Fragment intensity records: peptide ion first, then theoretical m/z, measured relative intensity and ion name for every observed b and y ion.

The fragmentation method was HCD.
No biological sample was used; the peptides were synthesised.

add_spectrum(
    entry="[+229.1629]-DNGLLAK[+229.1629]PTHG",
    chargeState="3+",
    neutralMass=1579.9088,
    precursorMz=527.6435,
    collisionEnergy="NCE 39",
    m_z=np.array([213.098,314.146,345.197,384.732,411.199,420.250,459.240,476.793,516.262,585.866,629.346,634.392,684.916,742.430,768.457,813.467,839.494,952.578]),
    int=np.array([650,110,150,30,220,30,80,20,510,1000,480,30,130,180,60,110,60,20]),
    ion=["y2","y3","b1","y5^2","y4","y6^2","b2","y7^2","b3","b7^2","b4","b8^2","b9^2","b5","y5","b6","y6","y7"]
)

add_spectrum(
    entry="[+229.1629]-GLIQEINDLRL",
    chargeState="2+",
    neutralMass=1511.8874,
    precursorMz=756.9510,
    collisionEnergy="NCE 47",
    m_z=np.array([287.192,288.203,400.276,401.287,513.360,516.314,630.357,641.418,770.461,872.484,883.545,1000.542,1112.615,1113.626]),
    int=np.array([440,1000,590,590,350,10,50,230,220,10,20,30,20,30]),
    ion=["b1","y2","b2","y3","b3","y4","y5","b4","b5","y7","b6","y8","b8","y9"]
)

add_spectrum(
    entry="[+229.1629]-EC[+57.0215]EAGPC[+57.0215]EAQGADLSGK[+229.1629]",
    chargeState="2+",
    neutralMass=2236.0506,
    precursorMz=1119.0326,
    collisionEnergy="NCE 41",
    m_z=np.array([359.213,376.276,433.297,519.243,520.329,633.413,648.286,719.323,776.345,819.477,873.397,876.499,1004.557,1033.428,1075.594,1162.471,1233.508,1418.588]),
    int=np.array([550,290,450,510,490,610,1000,570,450,100,40,280,50,120,140,180,60,30]),
    ion=["b1","y1","y2","b2","y3","y4","b3","b4","b5","y6","b6","y7","y8","b7","y9","b8","b9","b11"]
)

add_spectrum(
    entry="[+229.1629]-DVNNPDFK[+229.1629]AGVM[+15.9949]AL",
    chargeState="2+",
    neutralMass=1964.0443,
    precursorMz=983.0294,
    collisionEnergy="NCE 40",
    m_z=np.array([132.102,203.139,345.197,444.266,558.308,672.351,694.882,730.401,758.912,769.404,808.446,884.431,1031.500,1459.795]),
    int=np.array([10,10,1000,290,400,440,190,110,270,60,80,330,80,10]),
    ion=["y1","y2","b1","b2","b3","b4","b8^2","b9^2","b10^2","b5","b11^2","b6","b7","b9"]
)

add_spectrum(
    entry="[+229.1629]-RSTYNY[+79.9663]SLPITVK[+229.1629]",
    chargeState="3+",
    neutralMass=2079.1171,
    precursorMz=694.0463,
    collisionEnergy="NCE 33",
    m_z=np.array([287.679,369.211,376.276,386.271,393.768,426.232,450.310,475.344,547.747,574.351,576.392,591.263,647.805,689.476,696.332,752.874,786.529,803.397,899.613,986.645,1094.487,1181.519,1294.603]),
    int=np.array([20,30,330,30,420,100,30,230,190,10,700,830,810,200,100,100,1000,20,30,30,10,70,240]),
    ion=["b3^2","b4^2","y1","b1","y5^2","b5^2","y6^2","y2","b6^2","b3","y3","b7^2","b8^2","y4","b9^2","b10^2","y5","b11^2","y6","y7","b6","b7","b8"]
)

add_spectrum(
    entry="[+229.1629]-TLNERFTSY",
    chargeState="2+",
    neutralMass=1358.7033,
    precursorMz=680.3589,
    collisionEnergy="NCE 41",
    m_z=np.array([182.081,269.113,331.218,422.248,444.302,558.345,589.822,673.330,687.387,916.416,1029.500]),
    int=np.array([464,464,845,524,750,1000,167,476,798,202,226]),
    ion=["y1","y2","b1","b5^2","b2","b3","b8^2","y5","b4","y7","y8"]
)

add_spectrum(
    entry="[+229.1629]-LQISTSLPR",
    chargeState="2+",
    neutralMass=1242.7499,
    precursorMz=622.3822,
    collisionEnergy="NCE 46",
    m_z=np.array([175.119,272.172,343.254,385.256,471.313,573.336,584.397,660.367,671.429,772.477,859.509,901.510]),
    int=np.array([420,410,590,90,1000,40,320,90,260,140,90,70]),
    ion=["y1","y2","b1","y3","b2","y5","b3","y6","b4","b5","b6","y8"]
)

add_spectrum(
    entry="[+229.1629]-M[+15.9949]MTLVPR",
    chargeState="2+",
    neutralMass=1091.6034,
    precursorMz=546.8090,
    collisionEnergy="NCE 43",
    m_z=np.array([175.119,272.172,293.190,371.240,377.206,484.324,508.246,585.372,609.294,716.412,722.378,821.446]),
    int=np.array([831,1000,17,153,85,746,68,288,271,254,169,34]),
    ion=["y1","y2","y5^2","y3","b1","y4","b2","y5","b3","y6","b4","b5"]
)

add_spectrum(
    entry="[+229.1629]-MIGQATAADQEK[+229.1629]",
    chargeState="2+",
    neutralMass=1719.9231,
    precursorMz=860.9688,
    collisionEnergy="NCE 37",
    m_z=np.array([361.211,376.276,474.295,505.318,531.316,633.377,659.375,730.412,748.404,819.441,831.460,890.478,902.497,973.534,991.526,1062.563,1088.561,1190.621,1216.619,1247.643,1345.662,1360.727]),
    int=np.array([1000,570,450,210,260,650,470,310,220,240,250,210,180,140,230,200,350,40,60,260,70,130]),
    ion=["b1","y1","b2","y2","b3","y3","b4","b5","y4","y5","b6","y6","b7","b8","y7","y8","b9","y9","b10","y10","b11","y11"]
)

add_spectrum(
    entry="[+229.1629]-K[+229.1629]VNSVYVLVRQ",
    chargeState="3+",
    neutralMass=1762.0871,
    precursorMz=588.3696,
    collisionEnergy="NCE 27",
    m_z=np.array([294.218,303.178,343.752,400.773,402.246,444.289,493.824,515.330,575.355,614.398,624.889,681.431,730.966,777.462,876.530,963.562,1077.605]),
    int=np.array([306,65,371,532,145,516,1000,274,726,290,839,581,226,452,81,161,81]),
    ion=["b1^2","y2","b2^2","b3^2","y3","b4^2","b5^2","y4","b6^2","y5","b7^2","b8^2","b9^2","y6","y7","y8","y9"]
)

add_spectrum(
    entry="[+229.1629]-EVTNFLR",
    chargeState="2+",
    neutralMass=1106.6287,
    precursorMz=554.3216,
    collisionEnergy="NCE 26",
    m_z=np.array([175.119,288.203,359.213,435.271,458.281,549.314,559.329,650.362,673.372,749.430,820.440,933.524]),
    int=np.array([1000,30,280,40,150,50,110,160,530,310,870,700]),
    ion=["y1","y2","b1","y3","b2","y4","b3","y5","b4","y6","b5","b6"]
)

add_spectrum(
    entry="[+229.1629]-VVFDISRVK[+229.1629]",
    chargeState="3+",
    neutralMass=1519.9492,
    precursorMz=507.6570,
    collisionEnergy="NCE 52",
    m_z=np.array([316.226,329.239,359.742,376.276,416.284,428.307,475.344,575.375,596.866,690.402,803.486,831.561,890.518,946.588,1093.657,1192.725]),
    int=np.array([20,1000,40,620,130,770,340,170,20,590,20,40,20,20,20,20]),
    ion=["y3^2","b1","y4^2","y1","y5^2","b2","y2","b3","y8^2","b4","b5","y5","b6","y6","y7","y8"]
)

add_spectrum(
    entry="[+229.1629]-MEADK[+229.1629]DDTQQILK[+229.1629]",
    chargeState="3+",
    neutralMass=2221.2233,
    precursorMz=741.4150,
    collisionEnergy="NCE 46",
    m_z=np.array([361.211,376.276,489.360,490.253,517.291,561.290,574.805,602.444,632.318,676.317,682.842,730.502,746.871,773.964,810.901,959.609,1074.636,1148.602,1263.629,1364.677]),
    int=np.array([570,1000,670,690,50,230,230,210,590,870,100,100,160,20,80,60,20,40,60,20]),
    ion=["b1","y1","y2","b2","b5^2","b3","b6^2","y3","b7^2","b4","b8^2","y4","b9^2","y9^2","b10^2","y6","y7","b6","b7","b8"]
)